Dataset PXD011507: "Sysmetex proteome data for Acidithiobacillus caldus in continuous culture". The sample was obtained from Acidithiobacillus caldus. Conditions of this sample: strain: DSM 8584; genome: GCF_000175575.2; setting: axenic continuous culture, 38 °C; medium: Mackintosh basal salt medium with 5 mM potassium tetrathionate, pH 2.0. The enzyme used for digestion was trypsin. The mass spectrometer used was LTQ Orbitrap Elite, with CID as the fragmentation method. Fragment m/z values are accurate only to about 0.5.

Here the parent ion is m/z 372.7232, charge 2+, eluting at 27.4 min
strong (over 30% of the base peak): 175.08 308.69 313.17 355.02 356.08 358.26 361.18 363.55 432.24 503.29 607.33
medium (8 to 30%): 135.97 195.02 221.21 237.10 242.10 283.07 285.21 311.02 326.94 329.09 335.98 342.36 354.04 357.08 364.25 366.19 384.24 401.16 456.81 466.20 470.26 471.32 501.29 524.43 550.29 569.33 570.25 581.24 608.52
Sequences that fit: {"AGIAASVR": 0.99}
Monoisotopic mass: 743.4290 Da
Mass error: +3.8 ppm
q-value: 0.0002
Organism: Acidithiobacillus caldus
Observed mass: 743.432 Da
Assignments:
175.08 y1
242.10 b3
285.21 a4
308.69 y6²⁺
313.17 b4
361.18 y3
363.55 precursor-H2O²⁺
366.19 b5-H2O
384.24 b5
432.24 y4
503.29 y5
570.25 b7